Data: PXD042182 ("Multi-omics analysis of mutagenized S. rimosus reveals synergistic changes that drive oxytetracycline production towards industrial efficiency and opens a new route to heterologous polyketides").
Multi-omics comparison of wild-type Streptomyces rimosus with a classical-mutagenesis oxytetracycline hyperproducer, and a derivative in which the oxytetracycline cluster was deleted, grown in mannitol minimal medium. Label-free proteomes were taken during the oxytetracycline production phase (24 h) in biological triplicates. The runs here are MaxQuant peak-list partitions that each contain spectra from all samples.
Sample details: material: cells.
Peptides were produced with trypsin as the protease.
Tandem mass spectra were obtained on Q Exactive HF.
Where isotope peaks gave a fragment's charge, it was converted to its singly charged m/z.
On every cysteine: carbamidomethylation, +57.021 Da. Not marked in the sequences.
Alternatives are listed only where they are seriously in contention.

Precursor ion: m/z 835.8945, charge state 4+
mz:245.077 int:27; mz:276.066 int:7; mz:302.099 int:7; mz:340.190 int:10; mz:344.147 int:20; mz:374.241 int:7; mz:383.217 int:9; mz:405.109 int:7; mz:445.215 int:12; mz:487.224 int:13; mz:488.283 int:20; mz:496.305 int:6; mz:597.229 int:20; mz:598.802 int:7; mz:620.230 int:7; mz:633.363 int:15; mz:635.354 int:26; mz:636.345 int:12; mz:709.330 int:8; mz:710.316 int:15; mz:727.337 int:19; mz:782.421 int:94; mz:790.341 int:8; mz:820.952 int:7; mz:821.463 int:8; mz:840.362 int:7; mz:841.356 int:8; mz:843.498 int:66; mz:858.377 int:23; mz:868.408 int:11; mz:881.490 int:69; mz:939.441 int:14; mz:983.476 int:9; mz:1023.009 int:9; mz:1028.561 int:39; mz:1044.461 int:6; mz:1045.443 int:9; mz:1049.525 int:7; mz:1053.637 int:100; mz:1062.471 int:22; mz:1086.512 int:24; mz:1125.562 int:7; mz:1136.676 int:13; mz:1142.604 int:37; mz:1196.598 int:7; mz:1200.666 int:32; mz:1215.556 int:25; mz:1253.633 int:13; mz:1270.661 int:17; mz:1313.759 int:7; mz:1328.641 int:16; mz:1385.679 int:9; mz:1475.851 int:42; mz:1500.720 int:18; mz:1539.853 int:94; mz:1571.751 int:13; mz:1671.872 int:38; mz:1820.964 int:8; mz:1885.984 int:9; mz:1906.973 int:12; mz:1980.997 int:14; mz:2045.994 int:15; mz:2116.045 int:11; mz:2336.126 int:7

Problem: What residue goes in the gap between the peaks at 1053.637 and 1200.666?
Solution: They sit 147.029 apart, and that matches methionine (M) with oxidation (residue mass 147.035).

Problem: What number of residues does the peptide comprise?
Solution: 30 residues in total.

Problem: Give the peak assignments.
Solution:
* 383.217 = y3 +AHR
* 496.305 = y4 +L
* 633.363 = y5 +H
* 843.498 = y7 +PI
* 1053.637 = y9 +PL
* 1200.666 = y10 +M(+15.99)
* 1313.759 = y11 +L
* 1539.853 = y13 +PE
* 820.952 = y14++ +T
* 1023.009 = y17++ +CDE
* 2116.045 = y18 +A
* 2336.126 = y20 +GY
* 727.337 = b8
* 858.377 = b9 +M
* 1062.471 = b11 +FG
* 1136.676 = y10-CH4SO
* 1475.851 = y13-CH4SO
* 1820.964 = y16-CH4SO
* 1980.997 = y17-CH4SO
* 1049.525 = y18-H2O++
* 597.229 = b7-NH3
* 709.330 = b8-H2O
* 710.316 = b8-NH3
* 840.362 = b9-H2O
* 841.356 = b9-NH3
* 1044.461 = b11-H2O
* 1045.443 = b11-NH3
* 340.190 = int. PEL
* 405.109 = int. CDE
* 487.224 = int. PELM(+15.99)

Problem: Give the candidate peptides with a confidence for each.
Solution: QGAGDQGLMFGYACDETPELM(+15.99)PLPIHLAHR 0.99

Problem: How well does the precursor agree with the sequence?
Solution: Using the theoretical m/z of 835.8941, one obtains an error of +0.4 ppm.

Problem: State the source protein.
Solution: S-adenosylmethionine synthase (metK, A0ABY3ZBU8), residues 125 to 154.

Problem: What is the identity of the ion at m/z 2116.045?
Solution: Identity of m/z 2116.045: y18 - the last 18 residues (ACDETPELMPLPIHLAHR), charge 1+.